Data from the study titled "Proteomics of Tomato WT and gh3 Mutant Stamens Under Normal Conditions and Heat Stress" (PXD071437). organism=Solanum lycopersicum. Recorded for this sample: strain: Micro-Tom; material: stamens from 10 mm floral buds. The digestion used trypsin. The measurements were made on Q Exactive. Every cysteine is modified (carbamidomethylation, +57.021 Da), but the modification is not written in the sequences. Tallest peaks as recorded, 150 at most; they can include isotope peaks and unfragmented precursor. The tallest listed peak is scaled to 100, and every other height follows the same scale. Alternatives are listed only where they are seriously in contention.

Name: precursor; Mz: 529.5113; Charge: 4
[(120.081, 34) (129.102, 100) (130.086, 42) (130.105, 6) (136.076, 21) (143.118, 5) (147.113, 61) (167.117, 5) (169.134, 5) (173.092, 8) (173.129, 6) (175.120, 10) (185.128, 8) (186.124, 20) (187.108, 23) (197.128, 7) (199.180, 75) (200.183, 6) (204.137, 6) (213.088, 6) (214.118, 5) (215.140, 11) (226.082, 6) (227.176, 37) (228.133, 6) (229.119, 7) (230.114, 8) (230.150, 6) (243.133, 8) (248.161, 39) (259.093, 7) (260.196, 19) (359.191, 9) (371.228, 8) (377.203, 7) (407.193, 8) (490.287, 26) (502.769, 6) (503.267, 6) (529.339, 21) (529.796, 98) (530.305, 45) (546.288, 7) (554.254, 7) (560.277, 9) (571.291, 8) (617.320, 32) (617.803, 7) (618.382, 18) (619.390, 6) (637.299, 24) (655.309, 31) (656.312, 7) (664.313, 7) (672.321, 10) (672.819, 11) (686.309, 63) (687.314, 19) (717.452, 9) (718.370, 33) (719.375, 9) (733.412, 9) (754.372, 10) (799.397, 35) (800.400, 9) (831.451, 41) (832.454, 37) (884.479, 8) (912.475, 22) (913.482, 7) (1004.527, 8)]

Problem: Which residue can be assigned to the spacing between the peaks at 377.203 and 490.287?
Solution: Delta = 113.084; match: leucine or isoleucine (L/I) (residue mass 113.084).

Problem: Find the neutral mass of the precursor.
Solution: 2114.016 Da = 4 × (m/z − 1.00728).

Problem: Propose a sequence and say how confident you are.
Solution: KYDFTVQNDGDDVKLETK
Confidence in the match: very strong, 99%

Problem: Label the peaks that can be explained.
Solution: 120.081 Imm-F, 129.102 y1-H2O, 130.086 y1-NH3, 130.105 y1-H2O isotope, 136.076 Imm-Y, 147.113 y1, 230.150 y2-H2O, 248.161 y2, 359.191 y3-H2O, 371.228 KLE internal, 377.203 y3, 407.193 b3, 490.287 y4, 502.769 y9++, 503.267 y9++ isotope, 560.277 y10++, 618.382 y5, 619.390 y5 isotope, 637.299 b5-H2O, 655.309 b5, 656.312 b5 isotope, 672.321 y12-H2O++, 672.819 y12-NH3++, 717.452 y6, 754.372 b6, 1004.527 y9